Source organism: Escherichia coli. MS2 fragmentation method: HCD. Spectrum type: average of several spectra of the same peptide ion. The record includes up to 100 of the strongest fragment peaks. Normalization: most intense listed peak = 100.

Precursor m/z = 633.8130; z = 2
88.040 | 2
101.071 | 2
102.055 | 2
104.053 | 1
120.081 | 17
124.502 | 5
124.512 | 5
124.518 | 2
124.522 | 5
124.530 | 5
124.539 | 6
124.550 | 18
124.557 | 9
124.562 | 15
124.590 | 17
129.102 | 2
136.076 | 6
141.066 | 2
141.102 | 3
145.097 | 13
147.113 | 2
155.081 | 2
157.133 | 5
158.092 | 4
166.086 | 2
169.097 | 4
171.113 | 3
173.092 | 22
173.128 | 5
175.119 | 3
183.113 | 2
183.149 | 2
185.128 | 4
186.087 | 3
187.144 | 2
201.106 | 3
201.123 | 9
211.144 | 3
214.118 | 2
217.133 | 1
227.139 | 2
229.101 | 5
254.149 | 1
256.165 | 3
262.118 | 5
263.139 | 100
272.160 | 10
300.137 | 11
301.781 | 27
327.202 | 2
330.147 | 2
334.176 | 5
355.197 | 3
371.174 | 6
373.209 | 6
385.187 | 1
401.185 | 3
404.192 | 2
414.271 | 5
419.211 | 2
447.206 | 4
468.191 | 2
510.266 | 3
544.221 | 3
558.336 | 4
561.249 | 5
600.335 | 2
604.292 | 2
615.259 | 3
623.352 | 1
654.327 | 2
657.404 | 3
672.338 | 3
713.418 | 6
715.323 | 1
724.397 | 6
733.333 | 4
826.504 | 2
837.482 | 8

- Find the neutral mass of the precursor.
  M = (m/z − 1.00728) × 2 = 1265.611 Da.

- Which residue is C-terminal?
  F = phenylalanine.

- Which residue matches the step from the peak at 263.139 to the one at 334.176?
  Spacing 71.037 -> alanine (A), residue mass 71.037.

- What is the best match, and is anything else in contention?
  TAVTPMAFNAPF
Match confidence: 99%

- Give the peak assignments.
  y1+ = 166.086; y2+ = 263.139; y3+ = 334.176; b2+ = 173.092; b3+ = 272.160; b4+ = 373.209; b7+ = 672.338; b2-H2O+ = 155.081; b3-H2O+ = 254.149; b4-H2O+ = 355.197; b7-H2O+ = 654.327; a2+ = 145.097; int PMA = 300.137; int TPM = 330.147; int TPMA = 401.185; int AFNA = 404.192; int PMAF = 447.206; int PMAFN = 561.249; Imm-M = 104.053; Imm-F = 120.081

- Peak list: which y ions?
  y1, y2 and y3.